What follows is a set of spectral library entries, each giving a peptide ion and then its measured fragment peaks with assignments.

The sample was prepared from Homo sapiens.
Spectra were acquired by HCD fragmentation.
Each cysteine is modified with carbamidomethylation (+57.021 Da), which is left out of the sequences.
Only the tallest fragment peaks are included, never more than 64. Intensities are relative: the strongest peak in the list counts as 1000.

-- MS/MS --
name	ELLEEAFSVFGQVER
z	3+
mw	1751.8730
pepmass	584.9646
 mass/charge    INTENSITY   Annotation
======================================
     101.071           82       imm. Q
     102.055           45         a(1)
     103.055           40
     108.870           21
     110.072           41
     112.088           20   imm. R-NH3
     116.071           22
     120.081         1000       imm. F
     123.223           19
     129.103           49
     136.076           35
     147.113           29
     157.132           35
     158.092           32     y(1)-NH3
     159.114           46
     175.119          267         y(1)
     186.088           46  internal GQ
     197.128           36
     199.181          131 internal LL-CO
     201.087           30  internal EA
     201.123           74 internal VE-CO
     215.139          208         a(2)
     217.098           35
     219.149           23
     227.175           48  internal LL
     229.119           26  internal VE
     241.082           32 internal EE-H2O
     243.135          164         b(2)
     259.093           41  internal EE
     304.162           45         y(2)
     311.666           28
     330.131           31 internal EEA
     333.157           71 internal FGQ
     372.176           32 internal LEE
     403.230           44         y(3)
     531.286           31         y(4)
     588.311          382         y(5)
     596.283           33     b(5)-H2O
     603.413           24
     735.375          385         y(6)
     746.322           27
     834.444           43         y(7)
     921.482           96         y(8)
     922.469           32
    1337.942           28
Estimated confidence: near certain

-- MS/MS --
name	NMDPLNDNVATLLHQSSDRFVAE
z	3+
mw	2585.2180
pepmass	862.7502
 mass/charge    INTENSITY   Annotation
======================================
     101.072           67       imm. Q
     102.056           81       imm. E
     104.053           96       imm. M
     110.072          143       imm. H
     120.081          159       imm. F
     129.103          211
     136.076          140
     147.114           74
     153.066          106
     170.093          656
     175.120           68
     178.054          123
     183.150          202 internal PL-CO
     185.092           81 internal DP-CO
     197.129           69 internal TL-H2O
     201.070           76
     210.026           69
     211.145          116  internal PL
     213.088           76  internal DP
     214.155          164
     215.139           91  internal TL
     218.096          628         a(2)
     229.065          374     b(2)-NH3
     242.150          255
     246.091         1000         b(2)
     302.082           97
     325.187          119 internal PLN
     326.173           65 internal DPL
     327.065           94
     343.109           64     b(3)-H2O
     344.089          143     b(3)-NH3
     355.235          227
     361.118          405         b(3)
     440.216          101 internal DPLN
     552.343           77
     588.275          103     y(10)^2+
     621.344           84         y(5)
     742.712          370     y(20)^3+
     787.402          117     y(14)^2+
     853.513          149
     893.961          123     y(16)^2+
     910.426          137         y(8)
     951.474          131     y(17)^2+
     999.983           70 y(18)-NH3^2+
    1004.503           81
    1005.026           66
    1008.495          286     y(18)^2+
    1038.490          169         y(9)
    1040.028           64
    1065.036          113     y(19)^2+
    1105.049          132 y(20)-NH3^2+
    1113.564          846     y(20)^2+
    1154.648          230
    1155.645          371
    1162.561           71 y(21)-NH3^2+
    1171.078          260     y(21)^2+
    1175.545          309        y(10)
    1255.682           85
    1256.696          141
    1288.628          144        y(11)
    1369.781          103
    1482.875           82
    1502.748           71        y(13)
    1573.806          115        y(14)
Estimated confidence: near certain